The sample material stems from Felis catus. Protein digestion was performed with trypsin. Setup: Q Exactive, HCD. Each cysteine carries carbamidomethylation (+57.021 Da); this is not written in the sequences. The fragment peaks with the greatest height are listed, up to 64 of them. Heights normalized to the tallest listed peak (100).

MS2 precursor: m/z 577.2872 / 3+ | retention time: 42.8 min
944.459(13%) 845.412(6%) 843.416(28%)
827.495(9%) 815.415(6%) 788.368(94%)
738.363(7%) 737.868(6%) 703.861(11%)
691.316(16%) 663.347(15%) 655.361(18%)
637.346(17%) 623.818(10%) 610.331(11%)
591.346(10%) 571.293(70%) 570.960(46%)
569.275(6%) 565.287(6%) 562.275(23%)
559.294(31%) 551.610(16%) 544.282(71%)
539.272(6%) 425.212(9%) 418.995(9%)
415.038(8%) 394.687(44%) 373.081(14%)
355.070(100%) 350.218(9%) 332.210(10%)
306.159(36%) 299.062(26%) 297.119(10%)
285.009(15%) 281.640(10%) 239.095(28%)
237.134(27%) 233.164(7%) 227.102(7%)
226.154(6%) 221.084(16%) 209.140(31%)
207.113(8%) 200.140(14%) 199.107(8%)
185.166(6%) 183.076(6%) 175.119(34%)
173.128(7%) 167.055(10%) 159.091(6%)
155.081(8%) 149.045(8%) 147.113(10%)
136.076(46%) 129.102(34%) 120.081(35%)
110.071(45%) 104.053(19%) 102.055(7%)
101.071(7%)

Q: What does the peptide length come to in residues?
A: 15 residues.

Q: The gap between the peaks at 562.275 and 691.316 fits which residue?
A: The spacing comes out at 129.041. That corresponds to glutamate (E), residue mass 129.043.

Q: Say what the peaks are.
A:
175.119,y1+
425.212,y3+
562.275,y4+
281.640,y4++
691.316,y5+
788.368,y6+
394.687,y6++
944.459,y8+
237.134,b2+
350.218,b3+
655.361,b6+
843.416,b8+
738.363,y13-H2O++
332.210,b3-H2O+
637.346,b6-H2O+
209.140,a2+
199.107,int. PE-CO
227.102,int. PE
102.055,immonium E
104.053,immonium M
110.071,immonium H
120.081,immonium F
136.076,immonium Y

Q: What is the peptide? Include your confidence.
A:
1. HVIFGTMGVPEHSYR 99%

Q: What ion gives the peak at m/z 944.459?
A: m/z 944.459: y8+, the last 8 residues (GVPEHSYR), charge 1+.